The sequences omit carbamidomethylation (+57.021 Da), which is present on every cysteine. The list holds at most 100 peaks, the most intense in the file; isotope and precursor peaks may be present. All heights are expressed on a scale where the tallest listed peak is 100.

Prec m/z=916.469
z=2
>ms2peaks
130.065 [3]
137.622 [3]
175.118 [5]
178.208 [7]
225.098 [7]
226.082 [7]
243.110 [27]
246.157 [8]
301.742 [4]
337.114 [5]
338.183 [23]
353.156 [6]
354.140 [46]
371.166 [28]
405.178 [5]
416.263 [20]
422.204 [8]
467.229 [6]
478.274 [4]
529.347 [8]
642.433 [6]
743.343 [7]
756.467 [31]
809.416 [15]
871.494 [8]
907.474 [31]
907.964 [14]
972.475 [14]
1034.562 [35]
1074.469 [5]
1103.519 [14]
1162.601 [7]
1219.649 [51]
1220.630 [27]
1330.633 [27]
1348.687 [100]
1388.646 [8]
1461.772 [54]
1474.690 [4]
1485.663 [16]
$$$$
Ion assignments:
ion	m/z
y1	175.118
b2-H2O	225.098
b2-NH3	226.082
b2	243.110
y2	246.157
b3-H2O	353.156
b3-NH3	354.140
b3	371.166
y4	416.263
b4-NH3	467.229
y5	529.347
y6	642.433
y7	756.467
y8	871.494
p-H2O++	907.474
p-NH3++	907.964
y9	1034.562
y10	1162.601
y11	1219.649
y12	1348.687
y13	1461.772
Likeliest peptide: QNQIEGQYDNLLGLAR [99%]
Theoretical neutral mass: 1830.9224 Da
Share of listed intensity explained: 72%
Backbone bonds with an ion: 13 of 15
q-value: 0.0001
Organism: Trichoplusia ni
Precursor neutral mass: 1830.923 Da
Order taken from the database: Q1-N2, G13-L14

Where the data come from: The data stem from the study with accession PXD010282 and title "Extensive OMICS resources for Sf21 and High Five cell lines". The study's record names Spodoptera frugiperda and Trichoplusia ni. Sample details: strain: High Five; material: cells; extract: tryptic peptides, high pH reversed-phase prefractionated; method: MaxQuant Andromeda peak list, HCD FTMS. Protease for the digest: trypsin. Charge deconvolution was applied to those fragments whose charge was readable.